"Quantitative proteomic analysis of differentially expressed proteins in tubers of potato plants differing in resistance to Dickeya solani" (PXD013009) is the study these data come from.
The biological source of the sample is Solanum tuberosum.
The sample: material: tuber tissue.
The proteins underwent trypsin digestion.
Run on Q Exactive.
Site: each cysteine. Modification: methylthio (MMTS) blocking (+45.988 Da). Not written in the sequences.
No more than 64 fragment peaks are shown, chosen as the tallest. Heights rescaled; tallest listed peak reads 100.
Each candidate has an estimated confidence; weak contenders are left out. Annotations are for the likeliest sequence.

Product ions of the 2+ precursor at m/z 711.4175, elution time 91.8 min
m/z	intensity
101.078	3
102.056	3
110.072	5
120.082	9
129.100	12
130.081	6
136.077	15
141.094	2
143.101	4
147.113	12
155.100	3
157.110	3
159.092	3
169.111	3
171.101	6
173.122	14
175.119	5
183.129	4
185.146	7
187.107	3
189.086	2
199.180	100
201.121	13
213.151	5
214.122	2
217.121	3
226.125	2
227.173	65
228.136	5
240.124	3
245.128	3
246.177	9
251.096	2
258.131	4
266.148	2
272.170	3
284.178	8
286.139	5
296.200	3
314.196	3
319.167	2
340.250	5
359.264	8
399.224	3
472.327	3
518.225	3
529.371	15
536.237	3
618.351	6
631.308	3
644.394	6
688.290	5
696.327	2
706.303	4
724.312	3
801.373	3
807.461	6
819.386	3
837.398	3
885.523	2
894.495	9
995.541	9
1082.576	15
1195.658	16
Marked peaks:
- y1 +K, 147.113
- y3 +IV, 359.264
- y5 +GL, 529.371
- y6 +D, 644.394
- y7 +Y, 807.461
- y8 +S, 894.495
- y9 +T, 995.541
- y10 +S, 1082.576
- y11 +L, 1195.658
- b2 +II, 227.173
- a2, 199.180
- ST internal, 189.086
- LS internal, 201.121
- DGL internal, 286.139
- DGLI internal, 399.224
- immonium Y, 136.077
Best match: IILSTSYDGLIVK
ID confidence: 99%
Modifications: none
Theoretical neutral mass: 1420.8177 Da
Precursor error: +1.9 ppm
Intensity explained: 60%
Neutral mass: 1420.820 Da